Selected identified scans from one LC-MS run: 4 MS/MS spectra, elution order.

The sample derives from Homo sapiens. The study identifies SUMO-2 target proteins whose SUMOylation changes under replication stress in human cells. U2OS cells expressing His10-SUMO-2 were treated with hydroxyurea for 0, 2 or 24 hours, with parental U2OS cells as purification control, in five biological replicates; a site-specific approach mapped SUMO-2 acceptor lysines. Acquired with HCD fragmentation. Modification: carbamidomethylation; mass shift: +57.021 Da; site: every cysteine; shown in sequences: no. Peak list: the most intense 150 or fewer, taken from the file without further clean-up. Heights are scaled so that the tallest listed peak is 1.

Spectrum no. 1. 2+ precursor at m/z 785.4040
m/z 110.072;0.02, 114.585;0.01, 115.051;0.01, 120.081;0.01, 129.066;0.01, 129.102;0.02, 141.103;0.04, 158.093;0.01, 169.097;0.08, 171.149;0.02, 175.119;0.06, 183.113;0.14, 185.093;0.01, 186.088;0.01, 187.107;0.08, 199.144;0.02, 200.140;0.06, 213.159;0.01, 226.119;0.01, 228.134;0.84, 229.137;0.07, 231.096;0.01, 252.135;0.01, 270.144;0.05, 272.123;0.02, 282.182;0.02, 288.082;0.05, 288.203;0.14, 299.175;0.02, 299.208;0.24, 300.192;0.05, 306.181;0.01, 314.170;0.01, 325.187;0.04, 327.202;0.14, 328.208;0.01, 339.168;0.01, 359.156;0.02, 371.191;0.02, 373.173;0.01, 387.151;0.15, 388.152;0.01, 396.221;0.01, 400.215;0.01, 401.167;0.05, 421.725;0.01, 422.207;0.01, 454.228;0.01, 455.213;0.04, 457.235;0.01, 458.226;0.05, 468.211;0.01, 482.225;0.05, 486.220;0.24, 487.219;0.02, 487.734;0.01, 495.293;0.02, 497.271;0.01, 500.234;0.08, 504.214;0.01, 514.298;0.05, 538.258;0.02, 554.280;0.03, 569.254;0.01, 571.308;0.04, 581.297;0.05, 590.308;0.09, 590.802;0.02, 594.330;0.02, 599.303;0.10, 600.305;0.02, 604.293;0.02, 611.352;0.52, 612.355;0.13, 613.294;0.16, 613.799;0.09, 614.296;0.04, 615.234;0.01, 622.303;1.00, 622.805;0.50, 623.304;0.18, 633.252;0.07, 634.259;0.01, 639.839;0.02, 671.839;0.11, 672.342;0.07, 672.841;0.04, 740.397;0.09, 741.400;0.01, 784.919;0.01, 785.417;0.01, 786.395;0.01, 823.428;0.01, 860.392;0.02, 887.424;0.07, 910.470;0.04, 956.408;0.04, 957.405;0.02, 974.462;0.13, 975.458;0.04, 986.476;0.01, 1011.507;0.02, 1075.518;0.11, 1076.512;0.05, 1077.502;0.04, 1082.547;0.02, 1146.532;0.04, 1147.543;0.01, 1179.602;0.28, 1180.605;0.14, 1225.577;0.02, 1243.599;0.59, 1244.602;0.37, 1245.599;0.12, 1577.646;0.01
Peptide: AGVVPATSM(ox)EPPELR
Confidence in the match: high, 99%
Next best: none found
Explained peaks: 175.119 y1, 288.203 y2, 514.298 y4, 611.352 y5, 740.397 y6, 887.424 y7, 974.462 y8, 487.734 y8(2+), 1075.518 y9, 538.258 y9(2+), 1243.599 y11, 622.303 y11(2+), 671.839 y12(2+), 129.066 b2, 228.134 b3, 327.202 b4, 495.293 b6, 158.093 y1-NH3, 400.215 y3-NH3, 497.271 y4-NH3, 594.330 y5-NH3, 823.428 y7-CH4SO, 1011.507 y9-CH4SO, 1082.547 y10-CH4SO, 1179.602 y11-CH4SO, 590.308 y11-CH4SO(2+), 613.294 y11-H2O(2+), 639.839 y12-CH4SO(2+), 200.140 a3, 299.208 a4, 141.103 int PA-CO, 169.097 int PA, 171.149 int VV-CO, 199.144 int VV, 252.135 int PAT-H2O, 270.144 int PAT, 504.214 int PATSM(ox), 633.252 int PATSM(ox)E, 229.137 b3 isotope, 328.208 b4 isotope, 612.355 y5 isotope, 613.799 y11-H2O(2+) isotope, 614.296 y11-H2O(2+) 2nd isotope, 622.805 y11(2+) isotope, 623.304 y11(2+) 2nd isotope, 634.259 int PATSM(ox)E isotope, 672.342 y12(2+) isotope, 672.841 y12(2+) 2nd isotope, 741.400 y6 isotope, 975.458 y8 isotope, 1076.512 y9 isotope, 1180.605 y11-CH4SO isotope, 1244.602 y11 isotope, 1245.599 y11 2nd isotope

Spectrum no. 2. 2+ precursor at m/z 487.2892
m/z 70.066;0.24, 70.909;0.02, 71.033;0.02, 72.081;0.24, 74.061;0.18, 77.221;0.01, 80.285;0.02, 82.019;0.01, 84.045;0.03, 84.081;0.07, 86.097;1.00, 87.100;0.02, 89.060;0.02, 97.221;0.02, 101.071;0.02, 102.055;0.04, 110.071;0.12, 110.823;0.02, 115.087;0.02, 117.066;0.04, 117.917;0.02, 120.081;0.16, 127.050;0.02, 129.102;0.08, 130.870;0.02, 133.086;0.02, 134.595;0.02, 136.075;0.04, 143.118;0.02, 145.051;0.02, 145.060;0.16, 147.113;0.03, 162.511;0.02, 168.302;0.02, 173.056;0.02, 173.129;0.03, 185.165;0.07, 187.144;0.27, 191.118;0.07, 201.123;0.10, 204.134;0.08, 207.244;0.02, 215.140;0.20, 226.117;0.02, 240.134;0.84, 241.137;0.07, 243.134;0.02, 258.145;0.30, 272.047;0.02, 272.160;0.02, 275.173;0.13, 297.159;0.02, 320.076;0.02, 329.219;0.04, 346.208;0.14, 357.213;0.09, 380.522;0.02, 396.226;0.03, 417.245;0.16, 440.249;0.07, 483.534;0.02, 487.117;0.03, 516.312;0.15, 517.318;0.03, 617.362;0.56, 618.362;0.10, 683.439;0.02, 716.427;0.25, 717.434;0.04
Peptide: (carb)-TLVTVAAAGK
Confidence in the match: high, 99%
Next best: none found
Explained peaks: 147.113 y1, 204.134 y2, 275.173 y3, 346.208 y4, 417.245 y5, 516.312 y6, 617.362 y7, 716.427 y8, 145.060 b1, 258.145 b2, 357.213 b3, 129.102 y1-H2O, 240.134 b2-H2O, 440.249 b4-H2O, 117.066 a1, 329.219 a3, 173.129 int VT-CO, 201.123 int VT, 272.160 int TVA, 72.081 imm(V), 74.061 imm(T), 84.081 imm(K-NH3), 86.097 imm(L/I), 87.100 imm(L/I) isotope, 241.137 b2-H2O isotope, 517.318 y6 isotope, 618.362 y7 isotope, 717.434 y8 isotope

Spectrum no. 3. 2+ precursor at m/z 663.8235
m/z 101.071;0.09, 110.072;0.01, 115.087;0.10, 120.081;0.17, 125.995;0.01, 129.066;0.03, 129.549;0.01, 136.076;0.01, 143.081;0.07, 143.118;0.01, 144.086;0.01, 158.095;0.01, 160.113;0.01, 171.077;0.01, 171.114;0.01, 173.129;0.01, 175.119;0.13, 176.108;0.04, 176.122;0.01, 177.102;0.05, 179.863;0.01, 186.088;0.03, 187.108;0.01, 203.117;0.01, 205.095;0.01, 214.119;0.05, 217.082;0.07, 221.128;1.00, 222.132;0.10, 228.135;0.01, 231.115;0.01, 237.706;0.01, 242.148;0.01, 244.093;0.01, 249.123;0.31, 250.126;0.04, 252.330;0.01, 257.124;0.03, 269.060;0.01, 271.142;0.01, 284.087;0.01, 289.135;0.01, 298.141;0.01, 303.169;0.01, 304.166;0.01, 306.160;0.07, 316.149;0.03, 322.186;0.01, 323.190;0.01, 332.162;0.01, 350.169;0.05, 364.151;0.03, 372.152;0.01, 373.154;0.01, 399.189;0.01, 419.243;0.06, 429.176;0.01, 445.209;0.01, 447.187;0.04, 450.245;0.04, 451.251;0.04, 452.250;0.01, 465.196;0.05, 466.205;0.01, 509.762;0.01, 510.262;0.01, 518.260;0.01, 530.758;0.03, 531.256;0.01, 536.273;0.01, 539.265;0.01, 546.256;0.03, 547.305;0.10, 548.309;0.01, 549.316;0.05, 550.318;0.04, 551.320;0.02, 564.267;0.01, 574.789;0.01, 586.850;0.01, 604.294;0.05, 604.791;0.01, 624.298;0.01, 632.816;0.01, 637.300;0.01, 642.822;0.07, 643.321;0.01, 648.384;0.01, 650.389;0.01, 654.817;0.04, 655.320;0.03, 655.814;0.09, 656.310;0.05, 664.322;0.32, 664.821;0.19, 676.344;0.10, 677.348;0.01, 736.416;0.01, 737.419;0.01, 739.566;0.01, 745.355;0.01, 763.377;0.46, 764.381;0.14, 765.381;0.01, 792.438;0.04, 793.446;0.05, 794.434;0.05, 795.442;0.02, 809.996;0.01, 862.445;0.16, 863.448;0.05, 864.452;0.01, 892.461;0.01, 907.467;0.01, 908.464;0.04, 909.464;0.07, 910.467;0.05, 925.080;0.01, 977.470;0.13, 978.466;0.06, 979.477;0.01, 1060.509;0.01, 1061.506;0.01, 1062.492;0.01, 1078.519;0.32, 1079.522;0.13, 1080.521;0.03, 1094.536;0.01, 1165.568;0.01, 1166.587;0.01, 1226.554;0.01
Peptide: TFTDVSEQLMR
Confidence in the match: high, 99%
Next best: none found
Explained peaks: 175.119 y1, 306.160 y2, 419.243 y3, 547.305 y4, 676.344 y5, 763.377 y6, 862.445 y7, 977.470 y8, 1078.519 y9, 249.123 b2, 350.169 b3, 465.196 b4, 564.267 b5, 289.135 y2-NH3, 1060.509 y9-H2O, 530.758 y9-H2O(2+), 604.294 y10-H2O(2+), 231.115 b2-H2O, 332.162 b3-H2O, 447.187 b4-H2O, 546.256 b5-H2O, 221.128 a2, 536.273 a5, 654.817 prec-H2O(2+), 187.108 int VS, 217.082 int TD, 242.148 int QL, 298.141 int TDV-H2O, 316.149 int TDV, 364.151 int FTD, 101.071 imm(Q), 120.081 imm(F), 176.122 y1 isotope, 222.132 a2 isotope, 250.126 b2 isotope, 531.256 y9-H2O(2+) isotope, 548.309 y4 isotope, 604.791 y10-H2O(2+) isotope, 655.320 prec-H2O(2+) isotope, 677.348 y5 isotope, 764.381 y6 isotope, 765.381 y6 2nd isotope, 863.448 y7 isotope, 864.452 y7 2nd isotope, 978.466 y8 isotope, 979.477 y8 2nd isotope, 1061.506 y9-H2O isotope, 1079.522 y9 isotope, 1080.521 y9 2nd isotope

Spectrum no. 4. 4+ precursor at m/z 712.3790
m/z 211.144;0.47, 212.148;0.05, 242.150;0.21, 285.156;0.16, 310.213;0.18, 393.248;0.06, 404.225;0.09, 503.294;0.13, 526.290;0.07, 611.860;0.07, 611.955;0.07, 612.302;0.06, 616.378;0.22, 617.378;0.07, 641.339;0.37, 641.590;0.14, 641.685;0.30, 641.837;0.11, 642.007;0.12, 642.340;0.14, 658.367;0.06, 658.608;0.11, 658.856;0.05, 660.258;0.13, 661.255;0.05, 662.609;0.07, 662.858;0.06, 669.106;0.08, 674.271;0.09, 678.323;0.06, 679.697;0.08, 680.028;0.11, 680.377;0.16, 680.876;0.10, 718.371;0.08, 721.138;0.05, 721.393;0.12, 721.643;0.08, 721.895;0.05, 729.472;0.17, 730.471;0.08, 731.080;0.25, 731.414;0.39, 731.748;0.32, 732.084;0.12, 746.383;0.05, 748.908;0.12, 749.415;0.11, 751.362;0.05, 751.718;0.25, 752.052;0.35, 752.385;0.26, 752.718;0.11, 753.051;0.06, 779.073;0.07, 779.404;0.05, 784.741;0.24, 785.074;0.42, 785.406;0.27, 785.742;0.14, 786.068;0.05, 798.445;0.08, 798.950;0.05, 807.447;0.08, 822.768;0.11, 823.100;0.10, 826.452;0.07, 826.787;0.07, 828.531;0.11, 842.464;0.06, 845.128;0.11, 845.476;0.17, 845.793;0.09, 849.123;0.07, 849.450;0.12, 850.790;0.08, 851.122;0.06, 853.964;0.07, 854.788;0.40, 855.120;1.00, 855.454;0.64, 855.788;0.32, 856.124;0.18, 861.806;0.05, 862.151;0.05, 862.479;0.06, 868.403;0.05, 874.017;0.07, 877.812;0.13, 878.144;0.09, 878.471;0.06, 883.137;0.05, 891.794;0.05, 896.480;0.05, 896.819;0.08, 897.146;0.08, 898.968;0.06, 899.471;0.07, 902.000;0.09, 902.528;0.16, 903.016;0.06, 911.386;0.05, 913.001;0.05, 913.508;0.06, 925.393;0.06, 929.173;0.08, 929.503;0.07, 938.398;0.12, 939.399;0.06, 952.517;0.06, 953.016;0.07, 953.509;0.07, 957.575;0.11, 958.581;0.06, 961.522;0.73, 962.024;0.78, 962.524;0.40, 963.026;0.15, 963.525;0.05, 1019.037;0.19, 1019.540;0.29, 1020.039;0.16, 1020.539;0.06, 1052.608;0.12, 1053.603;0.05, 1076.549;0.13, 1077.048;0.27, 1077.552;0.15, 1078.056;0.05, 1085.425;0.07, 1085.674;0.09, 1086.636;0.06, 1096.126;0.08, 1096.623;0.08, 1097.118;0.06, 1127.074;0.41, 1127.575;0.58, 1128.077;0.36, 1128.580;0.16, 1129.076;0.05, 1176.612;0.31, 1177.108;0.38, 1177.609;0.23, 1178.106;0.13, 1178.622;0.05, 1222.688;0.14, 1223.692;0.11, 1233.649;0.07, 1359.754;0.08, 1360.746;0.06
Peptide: (carb)-LQPLVTDDPTQVHHHQEVILVQTR
Confidence in the match: high, 99%
Next best: none found
Explained peaks: 404.225 y3, 503.294 y4, 616.378 y5, 828.531 y7, 957.575 y8, 1222.688 y10, 1359.754 y11, 680.377 y11(2+), 748.908 y12(2+), 798.445 y13(2+), 913.001 y15(2+), 961.522 y16(2+), 1019.037 y17(2+), 679.697 y17(3+), 1076.549 y18(2+), 1127.074 y19(2+), 751.718 y19(3+), 1176.612 y20(2+), 784.741 y20(3+), 854.788 y22(3+), 641.339 y22(4+), 285.156 b2, 853.964 y14-NH3(2+), 952.517 y16-H2O(2+), 953.016 y16-NH3(2+), 310.213 int PLV, 526.290 int PLVTD, 617.378 y5 isotope, 641.590 y22(4+) isotope, 641.837 y22(4+) 2nd isotope, 680.028 y17(3+) isotope, 680.876 y11(2+) isotope, 749.415 y12(2+) isotope, 752.052 y19(3+) isotope, 752.385 y19(3+) 2nd isotope, 752.718 y19(3+) 3rd isotope, 785.074 y20(3+) isotope, 785.406 y20(3+) 2nd isotope, 785.742 y20(3+) 3rd isotope, 798.950 y13(2+) isotope, 855.120 y22(3+) isotope, 855.454 y22(3+) 2nd isotope, 855.788 y22(3+) 3rd isotope, 913.508 y15(2+) isotope, 958.581 y8 isotope, 962.024 y16(2+) isotope, 962.524 y16(2+) 2nd isotope, 963.026 y16(2+) 3rd isotope, 1019.540 y17(2+) isotope, 1020.039 y17(2+) 2nd isotope, 1020.539 y17(2+) 3rd isotope, 1077.048 y18(2+) isotope, 1077.552 y18(2+) 2nd isotope, 1078.056 y18(2+) 3rd isotope, 1127.575 y19(2+) isotope, 1128.077 y19(2+) 2nd isotope, 1128.580 y19(2+) 3rd isotope, 1177.108 y20(2+) isotope, 1177.609 y20(2+) 2nd isotope, 1178.106 y20(2+) 3rd isotope, 1223.692 y10 isotope, 1360.746 y11 isotope